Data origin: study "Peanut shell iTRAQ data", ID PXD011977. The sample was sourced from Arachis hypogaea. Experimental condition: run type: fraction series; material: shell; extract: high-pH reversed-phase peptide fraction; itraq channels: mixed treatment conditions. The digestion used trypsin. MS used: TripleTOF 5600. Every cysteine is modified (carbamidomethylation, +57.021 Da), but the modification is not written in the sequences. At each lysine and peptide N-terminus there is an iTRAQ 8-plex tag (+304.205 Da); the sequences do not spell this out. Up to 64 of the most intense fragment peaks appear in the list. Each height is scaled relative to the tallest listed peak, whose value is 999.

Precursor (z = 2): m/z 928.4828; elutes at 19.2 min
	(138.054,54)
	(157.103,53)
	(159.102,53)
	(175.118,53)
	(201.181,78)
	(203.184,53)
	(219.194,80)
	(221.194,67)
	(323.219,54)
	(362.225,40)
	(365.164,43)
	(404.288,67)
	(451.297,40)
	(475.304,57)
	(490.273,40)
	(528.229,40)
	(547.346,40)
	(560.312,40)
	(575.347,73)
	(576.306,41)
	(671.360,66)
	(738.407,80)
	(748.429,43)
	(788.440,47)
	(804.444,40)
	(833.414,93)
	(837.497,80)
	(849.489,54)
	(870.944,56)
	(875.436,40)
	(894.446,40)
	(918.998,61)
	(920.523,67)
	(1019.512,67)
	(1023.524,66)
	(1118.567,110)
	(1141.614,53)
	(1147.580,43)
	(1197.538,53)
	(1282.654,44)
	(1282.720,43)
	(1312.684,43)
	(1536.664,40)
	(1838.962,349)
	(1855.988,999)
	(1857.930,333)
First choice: GNVYVADTQNMAIR
ID confidence: probable
Alternatives: none close
PTMs: only the fixed ones
Calculated mass: 1854.9565 Da
Mass error: -2.9 ppm
Share of listed intensity explained: 15%
Cleavages seen: 6 of 13
Observed mass: 1854.951 Da
Fragment matches: 1118.567 [y10]; 833.414 [y7]; 738.407 [b4]; 575.347 [b3]; 1019.512 [y9]; 1023.524 [b7]; 175.118 [y1]; 547.346 [a3]; 490.273 [y4]